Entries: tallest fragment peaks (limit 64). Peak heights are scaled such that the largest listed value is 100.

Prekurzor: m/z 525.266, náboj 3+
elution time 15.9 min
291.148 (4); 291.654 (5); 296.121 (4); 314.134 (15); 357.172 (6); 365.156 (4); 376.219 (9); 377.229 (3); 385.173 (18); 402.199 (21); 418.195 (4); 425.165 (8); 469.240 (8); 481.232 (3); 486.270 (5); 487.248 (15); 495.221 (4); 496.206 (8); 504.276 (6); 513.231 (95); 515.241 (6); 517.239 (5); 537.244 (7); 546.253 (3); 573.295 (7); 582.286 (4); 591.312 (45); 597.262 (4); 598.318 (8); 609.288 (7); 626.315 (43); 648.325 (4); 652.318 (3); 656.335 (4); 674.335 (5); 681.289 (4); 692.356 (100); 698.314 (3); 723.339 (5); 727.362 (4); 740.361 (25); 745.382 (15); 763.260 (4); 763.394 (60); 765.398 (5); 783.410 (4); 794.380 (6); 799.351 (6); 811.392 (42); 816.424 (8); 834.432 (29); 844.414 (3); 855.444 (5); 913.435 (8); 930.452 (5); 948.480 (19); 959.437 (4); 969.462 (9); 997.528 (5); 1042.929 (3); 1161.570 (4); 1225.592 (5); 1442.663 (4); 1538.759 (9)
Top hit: PTDAQINAATSQTQK (almost certain)
Mods: none | Share of listed intensity explained: 75% | Residues the ladder does not order: P1-D3, T13-K15
Identified fragments: y6 692.356, b5 513.231, y7 763.394, y5 591.312, b6 626.315, b8 811.392, y8 834.432, b7 740.361, y9 948.480, b4 385.173, y7-H2O 745.382, y4-NH3 487.248, b3 314.134, y3 376.219, a6 598.318, b5-NH3 496.206, y8-H2O 816.424, b6-NH3 609.288, y5-H2O 573.295, b8-NH3 794.380, y4 504.276, y9-H2O 930.452, b7-NH3 723.339, y4-H2O 486.270, b3-H2O 296.121, b5-H2O 495.221, int. TSQT 418.195

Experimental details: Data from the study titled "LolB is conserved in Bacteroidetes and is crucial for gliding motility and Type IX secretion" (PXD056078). The sample under study is from Flavobacterium johnsoniae. The digestion used trypsin. Measured on timsTOF Pro.